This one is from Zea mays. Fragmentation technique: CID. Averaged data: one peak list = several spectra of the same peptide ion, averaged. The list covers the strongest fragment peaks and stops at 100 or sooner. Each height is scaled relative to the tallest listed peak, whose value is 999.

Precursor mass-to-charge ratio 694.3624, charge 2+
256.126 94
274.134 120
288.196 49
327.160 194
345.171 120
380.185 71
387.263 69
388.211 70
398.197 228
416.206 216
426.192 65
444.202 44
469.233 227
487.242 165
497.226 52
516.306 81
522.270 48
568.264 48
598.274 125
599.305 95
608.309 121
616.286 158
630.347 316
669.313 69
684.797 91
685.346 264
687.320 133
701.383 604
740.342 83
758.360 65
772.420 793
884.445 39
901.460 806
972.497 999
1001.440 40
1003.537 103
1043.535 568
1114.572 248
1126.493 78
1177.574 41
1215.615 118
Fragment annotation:
m/z 288.196: y2 +LR
m/z 387.263: y3 +V
m/z 516.306: y4 +E
m/z 630.347: y5 +N
m/z 701.383: y6 +A
m/z 772.420: y7 +A
m/z 901.460: y8 +E
m/z 972.497: y9 +A
m/z 1043.535: y10 +A
m/z 522.270: y10++
m/z 1114.572: y11 +A
m/z 1215.615: y12 +T
m/z 608.309: y12++
m/z 274.134: b3 +TAT
m/z 345.171: b4 +A
m/z 416.206: b5 +A
m/z 487.242: b6 +A
m/z 616.286: b7 +E
m/z 687.320: b8 +A
m/z 758.360: b9 +A
m/z 1001.440: b11 +NE
m/z 884.445: y8-NH3
m/z 599.305: y12-H2O++
m/z 256.126: b3-H2O
m/z 327.160: b4-H2O
m/z 398.197: b5-H2O
m/z 469.233: b6-H2O
m/z 598.274: b7-H2O
m/z 669.313: b8-H2O
m/z 740.342: b9-H2O
m/z 388.211: a5
m/z 685.346: parent-H2O++
Putative peptide: TATAAAEAANEVLR
Estimated probability: 0.99
Modified residues: none
Molecular formula: C57H98N18O22
Matched intensity: 93%
Backbone bonds with an ion: 11 of 13
Order taken from the database: T1-A2, L13-R14